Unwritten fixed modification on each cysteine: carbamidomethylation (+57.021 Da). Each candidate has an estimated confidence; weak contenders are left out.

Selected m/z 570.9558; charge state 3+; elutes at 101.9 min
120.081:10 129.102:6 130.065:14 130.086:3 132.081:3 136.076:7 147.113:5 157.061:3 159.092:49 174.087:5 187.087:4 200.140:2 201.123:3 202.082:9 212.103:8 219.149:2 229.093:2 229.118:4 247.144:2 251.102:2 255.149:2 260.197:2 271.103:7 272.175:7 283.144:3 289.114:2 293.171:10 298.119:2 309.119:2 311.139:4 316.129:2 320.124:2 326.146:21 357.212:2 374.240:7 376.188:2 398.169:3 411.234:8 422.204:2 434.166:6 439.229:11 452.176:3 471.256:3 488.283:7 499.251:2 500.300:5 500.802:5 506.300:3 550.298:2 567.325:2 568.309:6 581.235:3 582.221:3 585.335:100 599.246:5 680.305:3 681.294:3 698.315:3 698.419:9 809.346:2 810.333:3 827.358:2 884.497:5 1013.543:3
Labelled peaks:
- 585.335: y5+
- 159.092: Imm-W
- 326.146: int(PNN)
- 439.229: int(IPNN)
- 293.171: y5++
- 120.081: Imm-F
- 698.419: y6+
- 202.082: b2+
- 212.103: int(PN)
- 271.103: b3-H2O+
- 374.240: y3+
- 488.283: y4+
- 136.076: Imm-Y
- 434.166: b4-H2O+
- 568.309: y5-NH3+
- 129.102: y1-H2O+
- 884.497: y7+
- 174.087: a2+
- 147.113: y1+
- 599.246: b5+
- 311.139: int(YF)
- 229.118: int(VE)
- 810.333: b7-NH3+
- 398.169: int(SYF)
- 581.235: b5-H2O+
- 452.176: b4+
- 130.086: y1-NH3+
- 471.256: y4-NH3+
- 582.221: b5-NH3+
- 201.123: int(VE-CO)
- 698.315: b6+
- 680.305: b6-H2O+
- 681.294: b6-NH3+
- 283.144: int(YF-CO)
- 1013.543: y8+
- 229.093: int(NN)
- 219.149: int(FV-CO)
- 376.188: int(FVE)
- 316.129: int(EW)
- 809.346: b7-H2O+
- 827.358: b7+
- 260.197: y2+
- 357.212: y3-NH3+
- 251.102: int(SY)
- 289.114: b3+
- 247.144: int(FV)
- 298.119: int(EW-H2O)
Assignment: NSSYFVEWIPNNLK, probability 99%
Modified residues: none; Molecular formula: C80H115N19O23; Error: +2.5 ppm; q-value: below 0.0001; From protein: Tubulin beta chain (LOC113508948, A0A7E5X5Y1); Protein's organism: Trichoplusia ni; Neutral mass: 1709.846 Da; Order not fixed by the main ion series: N1-S2

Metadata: Sampled organism(s): Trichoplusia ni. Experimental condition: strain: High Five cells; material: purified recombinant human UBR4/KCMF1/CALM1 complex with copurified insect proteins; extract: HisTrap affinity and size-exclusion purification. The digestion used trypsin. Tandem mass spectra were obtained on Orbitrap Exploris 480 by means of HCD fragmentation.